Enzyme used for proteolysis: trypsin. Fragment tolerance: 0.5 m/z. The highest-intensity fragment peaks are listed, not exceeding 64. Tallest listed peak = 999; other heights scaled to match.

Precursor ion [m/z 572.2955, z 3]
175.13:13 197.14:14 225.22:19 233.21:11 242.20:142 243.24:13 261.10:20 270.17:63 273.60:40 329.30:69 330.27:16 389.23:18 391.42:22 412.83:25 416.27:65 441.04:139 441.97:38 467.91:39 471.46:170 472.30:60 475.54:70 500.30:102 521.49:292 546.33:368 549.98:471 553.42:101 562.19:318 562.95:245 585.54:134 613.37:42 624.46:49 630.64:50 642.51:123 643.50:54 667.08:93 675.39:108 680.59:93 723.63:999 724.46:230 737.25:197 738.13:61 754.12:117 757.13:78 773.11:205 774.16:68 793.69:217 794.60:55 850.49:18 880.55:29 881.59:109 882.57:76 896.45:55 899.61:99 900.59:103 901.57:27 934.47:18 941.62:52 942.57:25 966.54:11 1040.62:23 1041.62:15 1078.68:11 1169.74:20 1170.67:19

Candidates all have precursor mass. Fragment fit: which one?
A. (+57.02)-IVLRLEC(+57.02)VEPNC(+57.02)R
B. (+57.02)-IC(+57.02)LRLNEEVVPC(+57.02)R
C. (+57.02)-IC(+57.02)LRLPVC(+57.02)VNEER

Selected: A, (+57.02)-IVLRLEC(+57.02)VEPNC(+57.02)R.

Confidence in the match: strong
Fragment ions: 242.20 is a2, 270.17 is b2, 273.60 is y4²⁺, 391.42 is b6²⁺, 467.91 is y7²⁺, 471.46 is b7²⁺, 546.33 is y4, 585.54 is b9²⁺, 624.46 is a5, 667.08 is y10²⁺, 675.39 is y5, 723.63 is y11²⁺, 773.11 is y12²⁺, 934.47 is y7, 941.62 is b7, 942.57 is b7 iso1, 1040.62 is b8, 1041.62 is b8 iso1